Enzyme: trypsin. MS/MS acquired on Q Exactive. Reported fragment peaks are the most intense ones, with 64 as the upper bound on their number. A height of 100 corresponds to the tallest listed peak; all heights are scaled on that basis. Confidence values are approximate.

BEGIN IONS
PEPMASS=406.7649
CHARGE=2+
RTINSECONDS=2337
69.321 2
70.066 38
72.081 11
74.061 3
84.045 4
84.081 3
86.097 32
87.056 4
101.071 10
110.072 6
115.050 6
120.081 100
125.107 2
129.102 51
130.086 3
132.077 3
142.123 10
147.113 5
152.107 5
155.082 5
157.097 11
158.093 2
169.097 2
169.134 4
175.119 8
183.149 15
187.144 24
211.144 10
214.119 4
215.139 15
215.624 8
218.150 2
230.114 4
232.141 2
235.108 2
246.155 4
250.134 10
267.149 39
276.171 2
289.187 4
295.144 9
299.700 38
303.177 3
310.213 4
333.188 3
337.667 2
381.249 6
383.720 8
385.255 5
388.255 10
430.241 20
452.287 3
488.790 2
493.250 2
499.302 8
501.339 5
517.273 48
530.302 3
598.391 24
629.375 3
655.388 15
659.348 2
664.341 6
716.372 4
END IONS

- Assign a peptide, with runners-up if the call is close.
  LTPIVAAK
ID confidence: 99%

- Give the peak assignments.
  y1 (147.113); y2 (218.150); y3 (289.187); y4 (388.255); y5 (501.339); y6 (598.391); y6(2+) (299.700); b2 (215.139); y1-18 (129.102); y1-17 (130.086); a2 (187.144); internal PIV (310.213); internal PIVA (381.249); internal PIVAA (452.287); imm. P (70.066); imm. V (72.081); imm. T (74.061); imm. K-17 (84.081); imm. L/I (86.097)

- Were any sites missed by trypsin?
  None were missed.

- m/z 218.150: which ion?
  Ion y2 is the peak at m/z 218.150: the last 2 residues (AK), charge 1+.